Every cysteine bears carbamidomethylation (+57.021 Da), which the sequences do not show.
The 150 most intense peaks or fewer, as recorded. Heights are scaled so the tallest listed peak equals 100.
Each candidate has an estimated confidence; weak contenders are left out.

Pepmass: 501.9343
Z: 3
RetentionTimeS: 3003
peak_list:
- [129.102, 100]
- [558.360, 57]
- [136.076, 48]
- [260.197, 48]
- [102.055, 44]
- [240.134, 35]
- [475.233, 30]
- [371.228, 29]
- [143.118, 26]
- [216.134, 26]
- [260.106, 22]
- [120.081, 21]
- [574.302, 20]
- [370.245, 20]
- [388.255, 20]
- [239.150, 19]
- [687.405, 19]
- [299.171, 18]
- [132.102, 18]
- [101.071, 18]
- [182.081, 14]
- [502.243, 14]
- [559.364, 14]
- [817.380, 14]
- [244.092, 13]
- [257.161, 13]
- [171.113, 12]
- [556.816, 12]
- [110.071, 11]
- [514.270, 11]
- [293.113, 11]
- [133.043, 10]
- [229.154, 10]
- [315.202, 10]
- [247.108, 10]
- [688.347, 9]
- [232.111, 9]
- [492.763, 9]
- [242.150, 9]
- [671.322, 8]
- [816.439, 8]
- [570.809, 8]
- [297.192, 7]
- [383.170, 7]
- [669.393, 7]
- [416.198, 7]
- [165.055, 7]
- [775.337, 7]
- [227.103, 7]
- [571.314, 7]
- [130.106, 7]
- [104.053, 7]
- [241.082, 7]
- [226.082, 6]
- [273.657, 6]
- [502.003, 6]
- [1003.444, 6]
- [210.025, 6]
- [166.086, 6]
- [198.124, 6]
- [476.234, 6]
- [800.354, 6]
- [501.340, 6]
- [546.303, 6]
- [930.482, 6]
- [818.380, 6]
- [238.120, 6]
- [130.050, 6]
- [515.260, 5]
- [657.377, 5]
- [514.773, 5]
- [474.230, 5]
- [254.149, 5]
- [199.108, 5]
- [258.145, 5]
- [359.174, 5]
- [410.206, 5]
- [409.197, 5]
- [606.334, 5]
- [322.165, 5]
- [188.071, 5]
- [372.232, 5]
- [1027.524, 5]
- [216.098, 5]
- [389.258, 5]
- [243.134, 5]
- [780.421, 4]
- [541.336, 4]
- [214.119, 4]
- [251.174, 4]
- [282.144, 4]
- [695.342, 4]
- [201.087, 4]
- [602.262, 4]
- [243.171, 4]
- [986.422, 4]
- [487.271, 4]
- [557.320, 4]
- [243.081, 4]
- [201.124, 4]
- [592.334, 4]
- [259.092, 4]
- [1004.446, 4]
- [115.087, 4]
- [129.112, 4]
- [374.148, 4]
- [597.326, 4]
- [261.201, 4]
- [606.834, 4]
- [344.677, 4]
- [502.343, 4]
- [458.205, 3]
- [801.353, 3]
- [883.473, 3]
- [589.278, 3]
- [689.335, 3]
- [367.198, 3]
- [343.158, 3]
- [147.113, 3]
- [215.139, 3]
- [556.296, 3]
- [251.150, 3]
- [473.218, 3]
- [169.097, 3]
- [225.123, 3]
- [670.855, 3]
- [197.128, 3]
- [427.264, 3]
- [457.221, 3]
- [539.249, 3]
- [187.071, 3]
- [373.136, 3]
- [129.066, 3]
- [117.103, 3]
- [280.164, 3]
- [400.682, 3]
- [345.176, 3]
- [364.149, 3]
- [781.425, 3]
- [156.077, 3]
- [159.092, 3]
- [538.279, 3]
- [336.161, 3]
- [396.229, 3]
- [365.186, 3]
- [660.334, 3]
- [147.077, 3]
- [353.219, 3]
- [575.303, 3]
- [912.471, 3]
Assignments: 101.071 [imm(Q)] | 102.055 [imm(E)] | 132.102 [y1] | 133.043 [imm(C(cam))] | 198.124 [b2-18] | 199.108 [b2-17] | 216.134 [b2] | 238.120 [b4(2+)] | 243.171 [y2-17] | 251.174 [y4(2+)] | 260.197 [y2] | 261.201 [y2 13C] | 297.192 [b3-18] | 299.171 [internal GIQ] | 315.202 [b3] | 336.161 [b6-17(2+)] | 343.158 [internal VNE] | 344.677 [b6(2+)] | 345.176 [b6(2+) 13C] | 359.174 [internal VCV] | 370.245 [y3-18] | 371.228 [y3-17] | 372.232 [y3-17 13C] | 373.136 [internal NEE] | 374.148 [internal CVN] | 388.255 [y3] | 389.258 [y3 13C] | 400.682 [b7-17(2+)] | 409.197 [b7(2+)] | 427.264 [internal GIQK] | 457.221 [b4-18] | 458.205 [b4-17] | 473.218 [internal VCVN] | 475.233 [b4] | 476.234 [b4 13C] | 487.271 [internal KVCV] | 541.336 [y5-17] | 546.303 [a5] | 556.296 [b5-18] | 558.360 [y5] | 559.364 [y5 13C] | 574.302 [b5] | 575.303 [b5 13C] | 669.393 [y6-18] | 671.322 [b6-17] | 687.405 [y6] | 688.347 [b6] | 800.354 [b7-17] | 801.353 [b7-17 13C] | 816.439 [y7] | 817.380 [b7] | 818.380 [b7 13C] | 912.471 [y8-18] | 930.482 [y8] | 986.422 [b9-17] | 1003.444 [b9] | 1004.446 [b9 13C]
Call: SKVCVNEEGIQKL - 98%
Modifications: only the fixed ones
Theoretical neutral mass: 1502.7763 Da
Share of listed intensity explained: 45%
Bond coverage: 11 of 12
Protein match: Dihydroxyacetone phosphate acyltransferase (GNPAT, O15228)
Protein positions: 135-147

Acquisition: Organism of origin: Homo sapiens. Sample details: material: prefrontal cortex, sarkosyl-insoluble filament extract; clinical group: FTLD-TDP type C; extract: sarkosyl-insoluble, chymotrypsin digest; fraction: 1. Protease used: chymotrypsin. Acquisition details: instrument Q Exactive Plus, fragmentation HCD.